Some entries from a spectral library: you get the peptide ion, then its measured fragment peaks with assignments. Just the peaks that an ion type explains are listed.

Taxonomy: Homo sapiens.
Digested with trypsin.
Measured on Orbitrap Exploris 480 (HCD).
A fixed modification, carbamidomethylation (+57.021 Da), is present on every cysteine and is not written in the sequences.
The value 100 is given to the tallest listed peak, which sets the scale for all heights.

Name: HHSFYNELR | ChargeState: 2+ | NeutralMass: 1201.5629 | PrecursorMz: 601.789
Ion m/z	Relative (%)	assignment
120.081	3	immonium F
175.119	10	y1
225.098	8	int. HS
247.130	11	a2
271.177	1	y2-NH3
275.125	55	b2
288.203	18	y2
344.147	1	b3-H2O
362.157	2	b3
524.254	23	y8-H2O++
531.288	2	y4
533.259	54	y8++
592.784	24	p-H2O++
694.353	6	y5
841.420	19	y6
897.364	2	b7-H2O
910.442	5	y7-H2O
915.374	4	b7
928.452	100	y7
1028.459	2	b8
1047.498	2	y8-H2O
1048.489	1	y8-NH3
1065.511	23	y8
How sure: 0.99

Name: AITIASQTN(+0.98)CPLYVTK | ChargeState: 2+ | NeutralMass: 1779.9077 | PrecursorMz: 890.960
Ion m/z	Relative (%)	assignment
129.102	22	y1-H2O
130.086	18	y1-NH3
147.113	33	y1
157.133	35	a2
185.128	32	b2
248.160	53	y2
268.166	44	b3-H2O
286.176	100	b3
347.229	38	y3
381.250	40	b4-H2O
399.260	14	b4
470.297	16	b5
510.292	26	y4
720.429	41	y6
748.376	10	y13++
995.485	35	y8
1096.535	50	y9
How sure: 0.98

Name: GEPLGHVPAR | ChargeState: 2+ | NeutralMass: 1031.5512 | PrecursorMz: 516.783
Ion m/z	Relative (%)	assignment
159.076	9	a2
175.119	5	y1
183.149	12	int. PL-CO
187.071	7	b2
195.088	1	int. GH
211.144	5	int. PL
246.156	1	y2
268.166	3	int. PLG
284.124	5	b3
290.172	5	y5++
318.682	9	y6++
343.209	17	y3
375.224	9	y7++
405.225	3	int. PLGH
423.751	100	y8++
442.277	9	y4
454.229	1	b5
479.267	3	y9-H2O++
504.293	2	int. PLGHV
507.778	2	p-H2O++
579.336	9	y5
591.289	2	b6
636.357	32	y6
662.361	1	a7
690.356	3	b7
749.441	10	y7
846.494	17	y8
How sure: 0.99